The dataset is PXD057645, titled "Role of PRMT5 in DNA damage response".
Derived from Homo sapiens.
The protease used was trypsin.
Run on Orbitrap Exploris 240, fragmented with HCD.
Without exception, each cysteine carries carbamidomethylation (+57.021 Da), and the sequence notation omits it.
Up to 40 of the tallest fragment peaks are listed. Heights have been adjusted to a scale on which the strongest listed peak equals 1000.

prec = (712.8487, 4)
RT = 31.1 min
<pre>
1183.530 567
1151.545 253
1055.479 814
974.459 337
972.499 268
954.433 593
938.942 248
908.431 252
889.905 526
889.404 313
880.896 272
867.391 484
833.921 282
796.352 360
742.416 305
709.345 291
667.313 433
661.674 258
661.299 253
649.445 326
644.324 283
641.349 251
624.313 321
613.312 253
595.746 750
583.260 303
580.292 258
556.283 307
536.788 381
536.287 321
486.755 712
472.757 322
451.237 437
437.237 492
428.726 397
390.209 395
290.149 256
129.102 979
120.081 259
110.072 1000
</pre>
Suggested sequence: KNNRQPYAVSELAGHQTSAESW[Trp->Kynurenin]GTGR (probable, 90%)
Modifications: oxidation to kynurenine on W22
Molecular formula: C119H186N40O42
Calculated monoisotopic mass: 2847.3648 Da
Matched intensity: 61%
Protein: Large ribosomal subunit protein uL4 (RPL4, P36578)
Residues: 46-71
Organism: Homo sapiens
Order not shown by the fragments: K1-Q5, P6-Y7, S10-E11, L12-H15, G23-R26
Explained peaks: 110.072 is H immonium; 390.209 is y4; 451.237 is b7++; 486.755 is b8++; 536.287 is b9++; 536.788 is b9++ iso1; 580.292 is y5; 583.260 is y11-H2O++; 624.313 is b5-NH3; 641.349 is b5; 644.324 is b11++; 667.313 is y6; 796.352 is y7; 867.391 is y8; 880.896 is y17-NH3++; 889.404 is y17++; 889.905 is y17++ iso1; 938.942 is y18++; 954.433 is y9; 972.499 is b8; 974.459 is y19++; 1055.479 is y10; 1183.530 is y11